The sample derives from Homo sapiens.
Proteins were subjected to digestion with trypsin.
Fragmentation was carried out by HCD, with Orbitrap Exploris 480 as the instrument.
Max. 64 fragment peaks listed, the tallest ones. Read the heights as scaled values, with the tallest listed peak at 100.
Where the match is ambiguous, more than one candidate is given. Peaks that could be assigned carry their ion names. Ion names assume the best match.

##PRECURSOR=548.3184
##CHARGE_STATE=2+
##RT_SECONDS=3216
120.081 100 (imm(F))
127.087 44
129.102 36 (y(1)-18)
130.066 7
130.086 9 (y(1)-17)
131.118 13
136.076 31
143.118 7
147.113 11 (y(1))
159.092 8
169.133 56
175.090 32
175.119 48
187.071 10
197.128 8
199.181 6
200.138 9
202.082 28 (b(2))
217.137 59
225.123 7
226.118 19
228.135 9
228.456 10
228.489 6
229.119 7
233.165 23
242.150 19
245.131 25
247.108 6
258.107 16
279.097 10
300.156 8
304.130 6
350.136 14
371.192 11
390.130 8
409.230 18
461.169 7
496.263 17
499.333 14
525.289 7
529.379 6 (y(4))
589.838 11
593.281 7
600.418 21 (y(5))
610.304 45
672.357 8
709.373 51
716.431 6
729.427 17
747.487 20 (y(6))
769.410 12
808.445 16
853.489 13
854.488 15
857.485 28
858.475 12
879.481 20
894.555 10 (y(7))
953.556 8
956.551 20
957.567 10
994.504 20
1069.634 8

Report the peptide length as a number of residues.
Residues: 9.

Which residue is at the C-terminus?
Lysine [K].

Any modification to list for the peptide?
No, none.

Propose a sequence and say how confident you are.
SNFFAIIRK
Match probability: 99%
Probable co-eluting peptide: LMLQYDAVVNSPHR (3+, m/z 548.28): y(1) (175.12), b(2) (245.13), y(3) (409.23), y(4) (496.26), y(5) (610.30), y(6) (709.37), y(7) (808.45), y(8) (879.48), y(9) (994.50)